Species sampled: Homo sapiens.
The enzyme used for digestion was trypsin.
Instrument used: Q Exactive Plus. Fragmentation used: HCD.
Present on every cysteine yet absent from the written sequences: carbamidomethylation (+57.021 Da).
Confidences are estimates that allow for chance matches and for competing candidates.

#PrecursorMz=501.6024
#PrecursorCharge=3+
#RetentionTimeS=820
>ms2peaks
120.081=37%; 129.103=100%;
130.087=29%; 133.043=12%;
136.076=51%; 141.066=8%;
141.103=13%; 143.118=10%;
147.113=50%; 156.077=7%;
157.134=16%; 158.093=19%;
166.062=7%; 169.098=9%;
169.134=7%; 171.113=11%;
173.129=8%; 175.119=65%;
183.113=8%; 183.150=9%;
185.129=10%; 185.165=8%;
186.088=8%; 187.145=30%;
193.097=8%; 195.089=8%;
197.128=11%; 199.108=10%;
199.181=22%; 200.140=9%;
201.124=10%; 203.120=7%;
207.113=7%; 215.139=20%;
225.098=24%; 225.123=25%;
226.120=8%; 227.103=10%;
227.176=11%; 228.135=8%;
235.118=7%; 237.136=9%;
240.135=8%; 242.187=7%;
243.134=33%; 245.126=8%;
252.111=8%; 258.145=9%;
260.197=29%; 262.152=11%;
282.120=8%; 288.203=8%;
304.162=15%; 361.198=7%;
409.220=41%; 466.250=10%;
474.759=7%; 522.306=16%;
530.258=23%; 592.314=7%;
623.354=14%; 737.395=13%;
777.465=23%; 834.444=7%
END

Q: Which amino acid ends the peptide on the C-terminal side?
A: R = arginine.

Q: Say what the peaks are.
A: 175.119 -> y1 +R, 262.152 -> y2 +S, 409.220 -> y3 +F, 522.306 -> y4 +L, 623.354 -> y5 +T, 737.395 -> y6 +N, 158.093 -> y1-NH3, 245.126 -> y2-NH3, 240.135 -> b2-NH3, 120.081 -> F immonium, 133.043 -> C(cam) immonium

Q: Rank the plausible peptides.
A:
1. QKVHCLNTLFSR	99%

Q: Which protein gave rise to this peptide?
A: Probable ATP-dependent RNA helicase DDX6 (DDX6, P26196), residues 320 to 331.

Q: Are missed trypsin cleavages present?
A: Missed sites: 1, after K2.

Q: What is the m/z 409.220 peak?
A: m/z 409.220 = y3; the last 3 residues (FSR), charge 1+.

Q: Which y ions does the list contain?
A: y1, y2, y3, y4, y5 and y6.